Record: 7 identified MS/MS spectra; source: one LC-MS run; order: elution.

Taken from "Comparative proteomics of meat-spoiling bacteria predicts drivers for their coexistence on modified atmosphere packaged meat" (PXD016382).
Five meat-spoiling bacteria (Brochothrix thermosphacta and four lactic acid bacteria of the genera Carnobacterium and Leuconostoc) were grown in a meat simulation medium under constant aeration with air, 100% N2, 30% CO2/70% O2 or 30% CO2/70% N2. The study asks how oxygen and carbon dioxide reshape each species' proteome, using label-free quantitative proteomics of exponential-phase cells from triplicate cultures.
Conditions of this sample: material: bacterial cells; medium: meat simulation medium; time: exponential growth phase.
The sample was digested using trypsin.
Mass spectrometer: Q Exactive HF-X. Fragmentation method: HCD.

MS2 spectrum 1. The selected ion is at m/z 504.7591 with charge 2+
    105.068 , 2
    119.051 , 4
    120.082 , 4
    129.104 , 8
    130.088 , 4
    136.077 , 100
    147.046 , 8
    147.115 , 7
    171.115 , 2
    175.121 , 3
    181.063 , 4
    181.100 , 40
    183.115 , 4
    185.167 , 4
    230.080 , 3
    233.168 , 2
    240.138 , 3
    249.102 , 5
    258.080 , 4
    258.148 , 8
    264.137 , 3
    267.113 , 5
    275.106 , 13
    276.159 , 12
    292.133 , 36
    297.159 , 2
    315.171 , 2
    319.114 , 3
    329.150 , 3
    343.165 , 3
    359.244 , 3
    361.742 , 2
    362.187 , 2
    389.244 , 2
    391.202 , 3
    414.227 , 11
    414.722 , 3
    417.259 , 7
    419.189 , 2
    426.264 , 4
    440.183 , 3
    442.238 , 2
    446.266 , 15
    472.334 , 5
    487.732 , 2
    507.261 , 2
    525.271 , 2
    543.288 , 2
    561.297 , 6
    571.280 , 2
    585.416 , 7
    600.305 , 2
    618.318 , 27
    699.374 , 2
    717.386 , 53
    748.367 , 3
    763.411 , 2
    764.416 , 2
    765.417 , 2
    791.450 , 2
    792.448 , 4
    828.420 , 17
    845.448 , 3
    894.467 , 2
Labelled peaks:
* 147.115 = y1 +K
* 276.159 = y2 +E
* 389.244 = y3 +I
* 446.266 = y4 +G
* 561.297 = y5 +D
* 618.318 = y6 +G
* 717.386 = y7 +V
* 845.448 = y8 +Q
* 292.133 = b2 +YQ
* 391.202 = b3 +V
* 129.104 = y1-H2O
* 130.088 = y1-NH3
* 258.148 = y2-H2O
* 543.288 = y5-H2O
* 600.305 = y6-H2O
* 699.374 = y7-H2O
* 828.420 = y8-NH3
* 275.106 = b2-NH3
* 264.137 = a2
* 171.115 = GI internal
* 230.080 = GDG internal
* 329.150 = VGDG internal
* 343.165 = GDGI internal
* 136.077 = Y immonium
Top candidate: YQVGDGIEK
How sure: firm, 99%

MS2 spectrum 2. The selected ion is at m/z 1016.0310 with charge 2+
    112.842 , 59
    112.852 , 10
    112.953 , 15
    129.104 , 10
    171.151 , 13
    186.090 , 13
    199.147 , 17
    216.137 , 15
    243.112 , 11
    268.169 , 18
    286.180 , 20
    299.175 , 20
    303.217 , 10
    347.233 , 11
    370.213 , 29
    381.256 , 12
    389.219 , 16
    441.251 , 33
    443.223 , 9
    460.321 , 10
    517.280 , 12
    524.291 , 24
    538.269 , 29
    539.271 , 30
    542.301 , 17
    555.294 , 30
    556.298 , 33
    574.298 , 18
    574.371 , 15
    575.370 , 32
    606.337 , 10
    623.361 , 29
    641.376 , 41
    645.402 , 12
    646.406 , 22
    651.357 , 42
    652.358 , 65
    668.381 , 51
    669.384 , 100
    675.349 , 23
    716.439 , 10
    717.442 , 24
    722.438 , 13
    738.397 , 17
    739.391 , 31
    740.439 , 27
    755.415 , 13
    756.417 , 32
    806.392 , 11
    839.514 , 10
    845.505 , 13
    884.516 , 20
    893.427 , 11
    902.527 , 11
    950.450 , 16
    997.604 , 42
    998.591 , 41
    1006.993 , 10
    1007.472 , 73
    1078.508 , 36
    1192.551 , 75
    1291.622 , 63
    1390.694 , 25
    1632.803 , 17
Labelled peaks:
* 389.219 = y3 +NQK
* 517.280 = y5 +GA
* 574.298 = y6 +G
* 675.349 = y7 +T
* 806.392 = y8 +M
* 893.427 = y9 +S
* 950.450 = y10 +G
* 1007.472 = y11 +G
* 1078.508 = y12 +A
* 1192.551 = y13 +N
* 1291.622 = y14 +V
* 1390.694 = y15 +V
* 1632.803 = y18 +GGQ
* 199.147 = b2 +VV
* 286.180 = b3 +S
* 641.376 = b7
* 740.439 = b8 +V
* 839.514 = b9 +V
* 129.104 = y1-H2O
* 268.169 = b3-H2O
* 381.256 = b4-H2O
* 623.361 = b7-H2O
* 171.151 = a2
* 186.090 = AGG internal
* 243.112 = GGQ internal
* 441.251 = QVVN internal
Top candidate: VVSLGGQVVNAGGSMTGGANQK
How sure: firm, 99%

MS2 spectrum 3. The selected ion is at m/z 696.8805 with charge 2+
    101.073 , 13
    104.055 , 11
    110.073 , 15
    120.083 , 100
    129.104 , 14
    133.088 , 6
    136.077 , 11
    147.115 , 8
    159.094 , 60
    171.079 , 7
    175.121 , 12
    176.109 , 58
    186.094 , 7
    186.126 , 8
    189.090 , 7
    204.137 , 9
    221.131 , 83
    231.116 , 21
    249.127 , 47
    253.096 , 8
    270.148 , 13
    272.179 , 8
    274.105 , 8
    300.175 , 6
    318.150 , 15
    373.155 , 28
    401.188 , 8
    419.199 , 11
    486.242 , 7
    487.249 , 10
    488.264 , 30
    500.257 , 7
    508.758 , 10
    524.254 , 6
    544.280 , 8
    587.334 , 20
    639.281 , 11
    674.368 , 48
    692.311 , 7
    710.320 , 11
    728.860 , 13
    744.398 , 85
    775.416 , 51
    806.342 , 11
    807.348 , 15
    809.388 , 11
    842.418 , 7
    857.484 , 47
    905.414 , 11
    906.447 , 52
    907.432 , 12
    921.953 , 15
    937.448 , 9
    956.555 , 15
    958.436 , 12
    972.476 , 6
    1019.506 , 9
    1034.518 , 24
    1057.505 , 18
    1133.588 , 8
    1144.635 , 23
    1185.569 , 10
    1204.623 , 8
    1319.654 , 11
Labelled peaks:
* 147.115 = y1 +K
* 744.398 = y7
* 857.484 = y8 +L
* 956.555 = y9 +V
* 1144.635 = y11 +ST
* 249.127 = b2 +FT
* 129.104 = y1-H2O
* 231.116 = b2-H2O
* 318.150 = b3-H2O
* 419.199 = b4-H2O
* 221.131 = a2
* 274.105 = DAS internal
* 120.083 = F immonium
Top candidate: FTSTVLPNDASLK
How sure: good, 90%

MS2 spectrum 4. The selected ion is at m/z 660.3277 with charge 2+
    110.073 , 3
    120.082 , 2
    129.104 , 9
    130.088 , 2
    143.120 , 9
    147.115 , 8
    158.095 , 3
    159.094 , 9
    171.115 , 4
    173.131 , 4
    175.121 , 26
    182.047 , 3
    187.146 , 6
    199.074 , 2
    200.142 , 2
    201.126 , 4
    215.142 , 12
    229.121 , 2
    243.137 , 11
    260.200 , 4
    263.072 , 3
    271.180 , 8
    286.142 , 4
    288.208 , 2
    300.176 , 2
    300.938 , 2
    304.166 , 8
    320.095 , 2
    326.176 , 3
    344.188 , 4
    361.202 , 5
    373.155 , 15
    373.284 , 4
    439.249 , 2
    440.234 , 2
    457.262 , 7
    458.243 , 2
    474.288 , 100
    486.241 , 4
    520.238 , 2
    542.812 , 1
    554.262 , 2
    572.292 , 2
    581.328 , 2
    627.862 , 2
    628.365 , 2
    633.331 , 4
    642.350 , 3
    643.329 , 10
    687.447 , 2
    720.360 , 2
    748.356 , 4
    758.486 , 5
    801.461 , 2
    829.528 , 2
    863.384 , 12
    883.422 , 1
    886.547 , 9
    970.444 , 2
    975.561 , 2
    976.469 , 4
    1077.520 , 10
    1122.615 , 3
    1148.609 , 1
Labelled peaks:
* 175.121 = y1 +R
* 304.166 = y2 +E
* 520.238 = y4 +TD
* 633.331 = y5 +I
* 748.356 = y6 +D
* 863.384 = y7 +D
* 976.469 = y8 +I
* 1077.520 = y9 +T
* 243.137 = b2 +LE
* 344.188 = b3 +T
* 158.095 = y1-NH3
* 326.176 = b3-H2O
* 215.142 = a2
Top candidate: LETIDDITDER
How sure: firm, 99%
Probable second peptide in the scan: GINM(ox)GAANSILIK, charge 2, m/z 659.38; its peaks: y1 147.115, b2 171.115, y2 260.200, y3 373.284, y6 687.447, y7 758.486, y8 829.528, y9 886.547

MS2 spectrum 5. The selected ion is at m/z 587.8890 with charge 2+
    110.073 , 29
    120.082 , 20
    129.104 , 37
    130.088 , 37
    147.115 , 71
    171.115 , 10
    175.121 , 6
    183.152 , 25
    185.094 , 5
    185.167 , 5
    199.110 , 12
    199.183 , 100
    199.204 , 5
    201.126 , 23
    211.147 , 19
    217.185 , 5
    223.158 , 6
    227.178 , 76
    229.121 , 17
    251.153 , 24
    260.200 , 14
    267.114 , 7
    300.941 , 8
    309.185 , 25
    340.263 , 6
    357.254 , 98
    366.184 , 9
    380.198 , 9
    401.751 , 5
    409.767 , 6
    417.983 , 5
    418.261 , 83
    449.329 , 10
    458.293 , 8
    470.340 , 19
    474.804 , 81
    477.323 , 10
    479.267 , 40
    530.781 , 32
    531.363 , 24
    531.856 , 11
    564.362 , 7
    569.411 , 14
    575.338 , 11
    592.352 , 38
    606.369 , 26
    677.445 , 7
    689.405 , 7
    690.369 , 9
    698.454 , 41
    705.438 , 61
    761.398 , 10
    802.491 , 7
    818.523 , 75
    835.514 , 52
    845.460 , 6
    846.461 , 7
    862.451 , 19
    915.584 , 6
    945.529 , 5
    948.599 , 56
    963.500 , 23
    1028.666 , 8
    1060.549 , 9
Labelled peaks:
* 147.115 = y1 +K
* 260.200 = y2 +I
* 357.254 = y3 +P
* 470.340 = y4 +I
* 569.411 = y5 +V
* 698.454 = y6 +E
* 835.514 = y7 +H
* 418.261 = y7²⁺
* 948.599 = y8 +L
* 474.804 = y8²⁺
* 227.178 = b2 +II
* 340.263 = b3 +L
* 477.323 = b4 +H
* 606.369 = b5 +E
* 705.438 = b6 +V
* 818.523 = b7 +I
* 409.767 = b7²⁺
* 915.584 = b8 +P
* 458.293 = b8²⁺
* 1028.666 = b9 +I
* 129.104 = y1-H2O
* 130.088 = y1-NH3
* 199.183 = a2
* 449.329 = a4
* 677.445 = a6
* 201.126 = EV-CO internal
* 223.158 = LH-CO internal
* 229.121 = EV internal
* 251.153 = LH internal
* 267.114 = HE internal
* 366.184 = HEV internal
* 380.198 = LHE internal
* 479.267 = LHEV internal
* 110.073 = H immonium
Top candidate: IILHEVIPIK
How sure: firm, 99%
Probable second peptide in the scan: IPTTADWTIR, charge 2, m/z 587.33; its peaks: y1 175.121, b2 211.147, y4 575.338, y5 690.369, y7 862.451, y8 963.500, y9 1060.549

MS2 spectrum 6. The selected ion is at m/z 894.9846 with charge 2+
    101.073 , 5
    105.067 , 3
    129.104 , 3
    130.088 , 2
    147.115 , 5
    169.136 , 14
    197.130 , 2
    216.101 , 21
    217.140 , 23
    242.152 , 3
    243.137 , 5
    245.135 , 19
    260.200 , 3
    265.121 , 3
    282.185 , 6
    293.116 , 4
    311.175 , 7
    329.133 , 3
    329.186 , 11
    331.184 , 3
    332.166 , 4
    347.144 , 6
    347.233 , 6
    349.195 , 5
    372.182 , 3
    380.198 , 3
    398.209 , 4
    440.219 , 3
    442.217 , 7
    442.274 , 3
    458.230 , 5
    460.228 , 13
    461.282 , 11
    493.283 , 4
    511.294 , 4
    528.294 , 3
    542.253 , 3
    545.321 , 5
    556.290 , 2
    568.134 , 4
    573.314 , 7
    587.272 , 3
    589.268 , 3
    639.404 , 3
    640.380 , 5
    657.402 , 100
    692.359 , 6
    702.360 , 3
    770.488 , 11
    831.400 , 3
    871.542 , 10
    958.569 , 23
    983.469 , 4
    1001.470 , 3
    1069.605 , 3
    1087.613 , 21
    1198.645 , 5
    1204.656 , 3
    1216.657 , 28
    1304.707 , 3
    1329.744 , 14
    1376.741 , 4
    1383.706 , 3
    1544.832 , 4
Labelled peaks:
* 147.115 = y1 +K
* 260.200 = y2 +L
* 347.233 = y3 +S
* 461.282 = y4 +N
* 657.402 = y6 +PV
* 770.488 = y7 +I
* 871.542 = y8 +T
* 958.569 = y9 +S
* 1087.613 = y10 +E
* 1216.657 = y11 +E
* 1329.744 = y12 +L
* 1544.832 = y14 +SQ
* 245.135 = b2 +LM
* 332.166 = b3 +S
* 460.228 = b4 +Q
* 573.314 = b5 +L
* 702.360 = b6 +E
* 831.400 = b7 +E
* 129.104 = y1-H2O
* 130.088 = y1-NH3
* 640.380 = y6-NH3
* 1069.605 = y10-H2O
* 1198.645 = y11-H2O
* 442.217 = b4-H2O
* 556.290 = b5-NH3
* 1001.470 = b9-H2O
* 217.140 = a2
* 545.321 = a5
* 169.136 = PV-CO internal
* 197.130 = PV internal
* 216.101 = SQ internal
* 242.152 = QL internal
* 243.137 = LE internal
* 311.175 = PVN internal
* 329.133 = MSQ-H2O internal
* 329.186 = SQL internal
* 347.144 = MSQ internal
* 372.182 = LEE internal
* 398.209 = PVNS internal
* 458.230 = SQLE internal
* 511.294 = PVNSL internal
* 101.073 = Q immonium
Top candidate: LMSQLEESTIPVNSLK
How sure: firm, 99%

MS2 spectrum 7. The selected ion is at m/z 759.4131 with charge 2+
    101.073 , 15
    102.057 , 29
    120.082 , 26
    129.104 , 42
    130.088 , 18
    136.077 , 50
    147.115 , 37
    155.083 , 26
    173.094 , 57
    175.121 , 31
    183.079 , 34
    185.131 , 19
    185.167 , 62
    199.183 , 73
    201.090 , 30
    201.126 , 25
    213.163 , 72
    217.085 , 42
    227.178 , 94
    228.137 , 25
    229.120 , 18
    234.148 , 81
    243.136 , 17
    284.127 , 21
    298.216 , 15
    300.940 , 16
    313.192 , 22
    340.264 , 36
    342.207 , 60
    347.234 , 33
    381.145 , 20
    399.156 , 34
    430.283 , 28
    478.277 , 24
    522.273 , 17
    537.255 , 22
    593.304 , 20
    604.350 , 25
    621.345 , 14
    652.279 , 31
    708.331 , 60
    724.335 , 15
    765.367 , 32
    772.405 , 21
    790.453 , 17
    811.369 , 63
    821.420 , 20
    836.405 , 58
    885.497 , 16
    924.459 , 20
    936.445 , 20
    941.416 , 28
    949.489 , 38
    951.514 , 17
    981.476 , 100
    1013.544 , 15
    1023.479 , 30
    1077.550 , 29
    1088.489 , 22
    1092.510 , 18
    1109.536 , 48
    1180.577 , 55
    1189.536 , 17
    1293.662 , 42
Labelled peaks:
* 175.121 = y1 +R
* 537.255 = y5
* 652.279 = y6 +D
* 765.367 = y7 +I
* 836.405 = y8 +A
* 949.489 = y9 +L
* 1077.550 = y10 +Q
* 213.163 = b2 +VL
* 342.207 = b3 +E
* 772.405 = y8-CH4SO
* 1013.544 = y10-CH4SO
* 185.167 = a2
* 298.216 = LAI internal
* 313.192 = QLA internal
* 101.073 = Q immonium
* 102.057 = E immonium
Top candidate: VLEVQLAIDTGM(ox)GR
How sure: firm, 99%